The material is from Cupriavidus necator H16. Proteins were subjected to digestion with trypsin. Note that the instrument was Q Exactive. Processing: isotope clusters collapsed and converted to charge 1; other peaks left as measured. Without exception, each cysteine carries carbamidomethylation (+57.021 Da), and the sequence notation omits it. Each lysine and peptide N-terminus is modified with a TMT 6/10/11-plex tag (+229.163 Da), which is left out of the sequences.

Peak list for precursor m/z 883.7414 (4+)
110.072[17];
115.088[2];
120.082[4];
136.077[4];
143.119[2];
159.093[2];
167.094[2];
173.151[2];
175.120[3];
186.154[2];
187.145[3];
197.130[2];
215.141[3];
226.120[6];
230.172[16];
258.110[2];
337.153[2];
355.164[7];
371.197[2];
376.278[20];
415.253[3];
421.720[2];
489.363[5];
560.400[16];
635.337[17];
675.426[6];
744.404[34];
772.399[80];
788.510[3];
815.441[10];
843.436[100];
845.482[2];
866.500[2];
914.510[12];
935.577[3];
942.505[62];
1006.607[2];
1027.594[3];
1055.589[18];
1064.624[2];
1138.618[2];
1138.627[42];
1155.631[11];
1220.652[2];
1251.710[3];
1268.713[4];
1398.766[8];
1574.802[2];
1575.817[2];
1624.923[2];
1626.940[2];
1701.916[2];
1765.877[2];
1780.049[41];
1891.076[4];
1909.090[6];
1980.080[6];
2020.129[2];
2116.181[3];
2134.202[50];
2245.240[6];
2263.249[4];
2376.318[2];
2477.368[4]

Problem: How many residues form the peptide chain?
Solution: Number of residues: 26.

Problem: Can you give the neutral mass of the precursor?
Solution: The neutral mass is 3530.936 Da, from (m/z − 1.00728) × 4.

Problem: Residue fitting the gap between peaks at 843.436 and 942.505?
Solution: A residue mass of 99.068, that of valine (V), matches the observed gap of 99.069.

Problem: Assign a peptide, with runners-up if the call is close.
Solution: GQYGHAVITLEPQEPGKGFEFIDAIK
ID confidence: confident

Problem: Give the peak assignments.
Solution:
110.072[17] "immonium H";
115.088[2] "none";
120.082[4] "immonium F";
136.077[4] "immonium Y";
143.119[2] "none";
159.093[2] "none";
167.094[2] "none";
173.151[2] "none";
175.120[3] "none";
186.154[2] "none";
187.145[3] "int IT-CO";
197.130[2] "int IT-H2O";
215.141[3] "int IT";
226.120[6] "int PQ";
230.172[16] "cleaved tag";
258.110[2] "int QE";
337.153[2] "int EPQ-H2O";
355.164[7] "int EPQ";
371.197[2] "none";
376.278[20] "y1";
415.253[3] "b2";
421.720[2] "none";
489.363[5] "y2";
560.400[16] "y3";
635.337[17] "b4";
675.426[6] "y4";
744.404[34] "a5";
772.399[80] "b5";
788.510[3] "y5";
815.441[10] "a6";
843.436[100] "b6";
845.482[2] "int PGKGFE";
866.500[2] "int PQEPGK";
914.510[12] "a7";
935.577[3] "y6";
942.505[62] "b7";
1006.607[2] "none";
1027.594[3] "a8";
1055.589[18] "b8";
1064.624[2] "y7";
1138.618[2] "b9-H2O";
1138.627[42] "none";
1155.631[11] "none";
1220.652[2] "none";
1251.710[3] "b10-H2O";
1268.713[4] "y9";
1398.766[8] "b11";
1574.802[2] "none";
1575.817[2] "none";
1624.923[2] "none";
1626.940[2] "none";
1701.916[2] "none";
1765.877[2] "none";
1780.049[41] "y12";
1891.076[4] "y13-H2O";
1909.090[6] "y13";
1980.080[6] "none";
2020.129[2] "y14-NH3";
2116.181[3] "y15-H2O";
2134.202[50] "y15";
2245.240[6] "y16-H2O";
2263.249[4] "y16";
2376.318[2] "y17";
2477.368[4] "y18"

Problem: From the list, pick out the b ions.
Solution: b2, b4, b5, b6, b7, b8 and b11.